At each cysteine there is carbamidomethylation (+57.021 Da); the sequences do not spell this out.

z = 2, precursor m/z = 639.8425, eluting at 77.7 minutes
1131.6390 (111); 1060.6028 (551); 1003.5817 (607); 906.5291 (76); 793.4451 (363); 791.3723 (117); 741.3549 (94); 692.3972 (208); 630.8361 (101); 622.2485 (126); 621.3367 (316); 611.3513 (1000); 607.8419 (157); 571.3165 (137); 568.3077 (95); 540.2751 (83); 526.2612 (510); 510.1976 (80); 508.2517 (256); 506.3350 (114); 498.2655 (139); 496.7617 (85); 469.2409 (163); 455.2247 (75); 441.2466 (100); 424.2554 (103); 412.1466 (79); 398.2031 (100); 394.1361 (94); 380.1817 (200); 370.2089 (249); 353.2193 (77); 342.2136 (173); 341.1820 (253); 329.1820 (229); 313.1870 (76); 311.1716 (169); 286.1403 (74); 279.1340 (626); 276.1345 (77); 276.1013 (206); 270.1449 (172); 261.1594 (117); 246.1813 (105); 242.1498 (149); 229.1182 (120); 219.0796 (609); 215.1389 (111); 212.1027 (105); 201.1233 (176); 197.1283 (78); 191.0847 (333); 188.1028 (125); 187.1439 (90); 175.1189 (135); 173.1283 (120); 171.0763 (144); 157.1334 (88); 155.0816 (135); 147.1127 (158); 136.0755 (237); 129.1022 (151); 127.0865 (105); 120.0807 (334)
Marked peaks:
y1 +K	147.1127
y2 +V	246.1813
y4 +FI	506.3350
y6 +AD	692.3972
y7 +T	793.4451
y8 +L	906.5291
y9 +P	1003.5817
y10 +G	1060.6028
y11 +A	1131.6390
b2 +M(ox)A	219.0796
b3 +G	276.1013
y1-18	129.1022
b2-64	155.0816
b3-64	212.1027
a2	191.0847
prec-64^2	607.8419
prec-18^2	630.8361
F immonium	120.0807
Ranking:
1. M(ox)AGPLTADFIVK 99%
Chemical formula: C58H95N13O17S
Calculated mass: 1277.6690 Da
Bond coverage: 9 of 11
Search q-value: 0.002
Taxon: Homo sapiens

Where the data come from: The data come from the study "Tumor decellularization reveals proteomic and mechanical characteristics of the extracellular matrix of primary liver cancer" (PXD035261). Derived from Homo sapiens. Proteins were proteolysed with trypsin. Acquisition: HCD on Orbitrap Fusion Lumos.